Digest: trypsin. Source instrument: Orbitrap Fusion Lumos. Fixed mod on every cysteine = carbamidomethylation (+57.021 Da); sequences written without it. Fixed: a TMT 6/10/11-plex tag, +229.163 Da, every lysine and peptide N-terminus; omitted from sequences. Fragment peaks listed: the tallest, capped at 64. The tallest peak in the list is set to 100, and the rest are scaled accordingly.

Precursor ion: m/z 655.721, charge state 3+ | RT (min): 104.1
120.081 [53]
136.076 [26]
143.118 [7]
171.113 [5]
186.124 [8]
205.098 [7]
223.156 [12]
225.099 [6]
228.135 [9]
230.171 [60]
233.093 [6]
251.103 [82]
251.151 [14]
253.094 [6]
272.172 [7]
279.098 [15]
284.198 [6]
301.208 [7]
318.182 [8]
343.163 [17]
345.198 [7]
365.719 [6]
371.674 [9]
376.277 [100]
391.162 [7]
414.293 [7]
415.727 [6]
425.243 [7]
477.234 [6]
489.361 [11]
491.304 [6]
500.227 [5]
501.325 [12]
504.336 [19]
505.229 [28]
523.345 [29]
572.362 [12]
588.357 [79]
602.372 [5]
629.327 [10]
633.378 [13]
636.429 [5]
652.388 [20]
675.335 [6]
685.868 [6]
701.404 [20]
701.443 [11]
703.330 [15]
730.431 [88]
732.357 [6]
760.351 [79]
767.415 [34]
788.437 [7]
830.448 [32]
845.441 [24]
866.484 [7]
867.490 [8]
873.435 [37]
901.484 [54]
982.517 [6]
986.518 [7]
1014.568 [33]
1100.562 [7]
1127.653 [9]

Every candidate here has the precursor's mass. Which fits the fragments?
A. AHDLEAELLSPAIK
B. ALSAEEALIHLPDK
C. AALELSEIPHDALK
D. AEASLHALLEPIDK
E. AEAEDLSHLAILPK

Result: B, ALSAEEALIHLPDK.

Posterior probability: 99%
Peak annotations:
m/z 376.277: y1
m/z 491.304: y2
m/z 588.357: y3
m/z 701.443: y4
m/z 301.208: b1
m/z 414.293: b2
m/z 501.325: b3
m/z 572.362: b4
m/z 701.404: b5
m/z 830.448: b6
m/z 901.484: b7
m/z 1014.568: b8
m/z 1127.653: b9
m/z 230.171: intact tag